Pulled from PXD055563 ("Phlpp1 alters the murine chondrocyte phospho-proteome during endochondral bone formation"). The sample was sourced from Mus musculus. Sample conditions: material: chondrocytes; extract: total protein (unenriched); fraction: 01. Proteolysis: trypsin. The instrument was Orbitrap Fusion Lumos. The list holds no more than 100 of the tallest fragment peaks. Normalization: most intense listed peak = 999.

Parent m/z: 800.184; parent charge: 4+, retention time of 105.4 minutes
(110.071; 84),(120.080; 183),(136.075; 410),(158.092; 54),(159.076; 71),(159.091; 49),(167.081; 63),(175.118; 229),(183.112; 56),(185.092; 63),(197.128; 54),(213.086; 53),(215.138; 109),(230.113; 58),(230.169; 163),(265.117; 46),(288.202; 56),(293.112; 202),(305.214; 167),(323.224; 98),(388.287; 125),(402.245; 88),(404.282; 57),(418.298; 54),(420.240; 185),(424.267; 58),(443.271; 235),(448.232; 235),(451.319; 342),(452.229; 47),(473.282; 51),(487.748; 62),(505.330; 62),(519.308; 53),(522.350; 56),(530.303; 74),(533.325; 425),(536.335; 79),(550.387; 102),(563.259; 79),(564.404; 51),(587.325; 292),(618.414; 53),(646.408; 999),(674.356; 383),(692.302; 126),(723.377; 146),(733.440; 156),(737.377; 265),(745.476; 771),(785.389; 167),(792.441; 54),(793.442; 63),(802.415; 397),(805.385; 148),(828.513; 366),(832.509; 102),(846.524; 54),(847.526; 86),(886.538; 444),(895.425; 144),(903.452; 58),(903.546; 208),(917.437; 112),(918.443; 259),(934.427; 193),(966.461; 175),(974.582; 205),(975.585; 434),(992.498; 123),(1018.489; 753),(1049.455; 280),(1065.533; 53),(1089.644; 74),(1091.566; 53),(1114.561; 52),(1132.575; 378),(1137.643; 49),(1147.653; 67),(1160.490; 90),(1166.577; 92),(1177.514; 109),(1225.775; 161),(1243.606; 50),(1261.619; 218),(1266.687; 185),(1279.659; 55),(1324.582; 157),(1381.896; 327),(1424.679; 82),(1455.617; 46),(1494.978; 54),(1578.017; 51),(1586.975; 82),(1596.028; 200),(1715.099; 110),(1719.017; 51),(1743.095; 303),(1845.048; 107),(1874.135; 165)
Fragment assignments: 175.118: y1, 288.202: y2, 448.232: y3, 563.259: y4, 692.302: y5, 805.385: y6, 934.427: y7, 1049.455: y8, 1177.514: y9, 1324.582: y10, 1455.617: y11, 1381.896: b4, 1494.978: b5, 1596.028: b6, 1743.095: b7, 1874.135: b8, 158.092: y1-17, 1160.490: y9-17, 1578.017: b6-18, 1715.099: a7, 120.080: imm. F, 305.214: cleaved tag
First choice: (tmtpro)-K(tmtpro)K(tmtpro)PDITFMFQDEIEDC(cam)LR (confidence 0.99)
PTMs: a TMTpro tag on the N-terminus, a TMTpro tag on K1, a TMTpro tag on K2 and carbamidomethylation on C16
Chemical formula: C124[13C]21H232N28[15N]6O41S2
Monoisotopic mass: 3196.7082 Da
Share of listed intensity explained: 21%
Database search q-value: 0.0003
Protein match: E3 UFM1-protein ligase 1 (Ufl1, Q8CCJ3)
Residues: 470-487
Species: Mus musculus
Precursor neutral mass: 3196.707 Da
Probably co-isolated: (tmtpro)-DLLVTGAYEITDQSGGAGGLR, 3+, precursor 799.76. Ions: 402.245: y4, 473.282: y5, 530.303: y6, 533.325: b2, 587.325: y7, 646.408: b3, 674.356: y8, 745.476: b4, 802.415: y9, 846.524: b5, 903.546: b6, 917.437: y10, 974.582: b7, 1018.489: y11, 1137.643: b8, 1266.687: b9